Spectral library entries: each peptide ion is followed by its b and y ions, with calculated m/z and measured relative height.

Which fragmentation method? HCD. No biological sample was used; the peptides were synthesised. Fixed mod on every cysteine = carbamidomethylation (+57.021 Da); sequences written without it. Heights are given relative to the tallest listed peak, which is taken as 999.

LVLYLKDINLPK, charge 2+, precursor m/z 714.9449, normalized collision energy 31
244.166  999 "y2"
213.160  959 "b2"
1103.646  709 "y9"
1216.730  619 "y10"
940.583  559 "y8"
608.869  430 "y10²⁺"
147.113  410 "y1"
827.499  390 "y7"
357.250  350 "y3"
552.327  350 "y9²⁺"
470.795  330 "y8²⁺"
326.244  270 "b3"

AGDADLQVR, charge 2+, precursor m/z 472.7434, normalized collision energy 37
515.330  999 "y4"
630.357  779 "y5"
244.093  569 "b3"
701.394  509 "y6"
129.066  410 "b2"
175.119  340 "y1"
402.246  330 "y3"
873.442  300 "y8"
816.421  270 "y7"
274.187  200 "y2"
315.130  30 "b4"
258.169  20 "y4²⁺"
430.157  20 "b5"
543.241  20 "b6"

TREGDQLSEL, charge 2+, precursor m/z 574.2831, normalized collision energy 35
687.306  999 "b6"
559.247  729 "b5"
800.390  380 "b7"
132.102  330 "y1"
887.422  320 "b8"
1016.464  300 "b9"
344.156  80 "b6²⁺"
444.220  70 "b4"
258.156  60 "b2"
261.145  60 "y2"
348.177  40 "y3"
387.199  40 "b3"
400.698  40 "b7²⁺"
280.127  30 "b5²⁺"
461.261  30 "y4"

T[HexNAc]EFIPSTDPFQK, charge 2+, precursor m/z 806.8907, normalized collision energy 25
919.452  999 "y8"
519.293  200 "y4"
1032.536  90 "y9"
460.230  80 "y8²⁺"
1179.604  80 "y10"
516.772  20 "y9²⁺"
634.320  20 "y5"
822.399  20 "y7"
581.245  10 "b3"
735.367  10 "y6"

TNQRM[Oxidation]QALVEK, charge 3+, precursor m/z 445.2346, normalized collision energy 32
276.155  999 "y2"
147.113  935 "y1"
375.224  765 "y3"
488.308  595 "y4"
559.803  478 "y9²⁺"
616.824  414 "y10²⁺"
216.098  372 "b2"
559.345  308 "y5"
324.150  213 "b5²⁺"
495.774  181 "y8²⁺"
647.293  181 "b5"
388.179  96 "b6²⁺"
500.258  85 "b4"
687.404  85 "y6"
846.389  85 "b7"
423.698  64 "b7²⁺"
959.473  53 "b8"
250.632  42 "b4²⁺"

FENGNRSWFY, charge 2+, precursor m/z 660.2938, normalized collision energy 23
991.438  999 "b8"
1043.469  789 "y8"
329.150  759 "y2"
569.757  589 "b9²⁺"
277.118  420 "b2"
1138.506  400 "b9"
182.081  360 "y1"
496.223  230 "b8²⁺"
929.426  200 "y7"
805.359  120 "b7"
718.327  100 "b6"
522.238  90 "y8²⁺"
1172.512  80 "y9"
391.161  70 "b3"
586.760  50 "y9²⁺"
758.362  50 "y5"
872.405  50 "y6"
515.229  40 "y3"
448.183  20 "b4"
602.261  20 "y4"

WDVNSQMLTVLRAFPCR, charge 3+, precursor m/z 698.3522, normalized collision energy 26
846.937  999 "y14²⁺"
896.471  862 "y15²⁺"
302.114  588 "b2"
789.916  509 "y13²⁺"
953.985  509 "y16²⁺"
682.370  353 "y11²⁺"
746.400  274 "y12²⁺"
560.308  176 "y9²⁺"
616.850  176 "y10²⁺"
401.182  137 "b3"
515.225  59 "b4"
403.708  39 "y6²⁺"
460.250  39 "y7²⁺"
509.784  39 "y8²⁺"
602.257  39 "b5"
175.119  20 "y1"
432.202  20 "y3"

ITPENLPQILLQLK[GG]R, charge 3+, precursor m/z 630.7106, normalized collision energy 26
838.496  999 "y13²⁺"
215.139  270 "b2"
658.399  260 "y4"
771.484  240 "y5"
530.341  130 "y3"
417.257  100 "y2"
884.568  100 "y6"
611.885  80 "y9²⁺"
1222.763  80 "y9"
386.245  50 "y5²⁺"
442.787  50 "y6²⁺"
725.449  40 "y11²⁺"
889.020  40 "y14²⁺"
893.473  40 "b8"
175.119  30 "y1"
1006.557  30 "b9"
329.703  20 "y4²⁺"
789.970  20 "y12²⁺"
997.652  20 "y7"
499.329  10 "y7²⁺"
555.277  10 "b5"
668.361  10 "b6"
1119.641  10 "b10"

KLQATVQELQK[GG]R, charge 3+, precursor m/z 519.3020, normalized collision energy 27
545.315  999 "y3"
658.399  539 "y4"
641.398  509 "b6"
787.442  470 "y5"
449.753  410 "b8²⁺"
542.330  390 "b5"
898.499  370 "b8"
417.257  330 "y2"
329.703  230 "y4²⁺"
769.457  220 "b7"
385.232  200 "b7²⁺"
175.119  130 "y1"
915.501  130 "y6"
370.245  120 "b3"
458.254  110 "y6²⁺"
441.282  70 "b4"
271.668  50 "b5²⁺"
273.161  50 "y3²⁺"
321.203  50 "b6²⁺"
394.225  50 "y5²⁺"
507.788  50 "y7²⁺"
242.186  40 "b2"
593.831  40 "y9²⁺"
657.860  40 "y10²⁺"
714.402  40 "y11²⁺"
506.295  30 "b9²⁺"
1011.583  30 "b9"
691.394  20 "b11²⁺"
558.312  10 "y8²⁺"

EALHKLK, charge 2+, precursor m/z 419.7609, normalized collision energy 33
147.113  999 "y1"
525.351  789 "y4"
388.292  569 "y3"
263.179  420 "y4²⁺"
638.435  380 "y5"
201.087  370 "b2"
260.197  370 "y2"
692.409  240 "b6"
319.721  230 "y5²⁺"
355.240  210 "y6²⁺"
579.325  130 "b5"
451.230  120 "b4"
709.472  110 "y6"
226.119  70 "b4²⁺"

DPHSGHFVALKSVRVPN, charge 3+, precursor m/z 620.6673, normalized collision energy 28
755.928  999 "y14²⁺"
671.383  812 "y6"
824.458  437 "y15²⁺"
133.061  375 "y1"
799.478  375 "y7"
712.412  312 "y13²⁺"
474.720  250 "b9²⁺"
230.114  187 "y2"
350.146  187 "b3"
439.201  187 "b8²⁺"
492.303  187 "y9²⁺"
389.667  125 "b7²⁺"
400.243  125 "y7²⁺"
456.785  125 "y8²⁺"
531.262  125 "b10²⁺"
584.352  125 "y5"
912.562  125 "y8"
983.600  125 "y9"
213.087  62 "b2"
595.309  62 "b11²⁺"

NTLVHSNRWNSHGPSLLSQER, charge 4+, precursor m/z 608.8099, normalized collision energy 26
739.714  999 "y19³⁺"
702.019  791 "y18³⁺"
668.996  624 "y17³⁺"
519.252  458 "y4"
632.336  291 "y5"
216.098  250 "b2"
773.396  166 "y20³⁺"
329.182  125 "b3"
465.256  125 "y8²⁺"
563.273  125 "b15³⁺"
594.299  125 "y15³⁺"
600.968  125 "b16³⁺"
623.310  125 "y16³⁺"
752.364  125 "b13²⁺"
432.220  83 "y3"
493.767  83 "y9²⁺"
638.662  83 "b17³⁺"
710.359  83 "b19³⁺"
723.853  83 "b12²⁺"
745.420  83 "y6"
832.452  83 "y7"
900.948  83 "b16²⁺"
929.505  83 "y8"
986.527  83 "y9"
175.119  42 "y1"
753.374  42 "b20³⁺"
844.406  42 "b15²⁺"

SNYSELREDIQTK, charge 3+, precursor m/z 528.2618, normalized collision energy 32
691.352  999 "y11²⁺"
609.820  909 "y10²⁺"
202.082  460 "b2"
566.304  450 "y9²⁺"
248.160  300 "y2"
501.783  290 "y8²⁺"
489.303  150 "y4"
147.113  140 "y1"
748.373  130 "y12²⁺"
445.241  80 "y7²⁺"
376.219  50 "y3"
733.373  40 "y6"
365.146  30 "b3"
604.330  30 "y5"
889.474  20 "y7"
1002.558  20 "y8"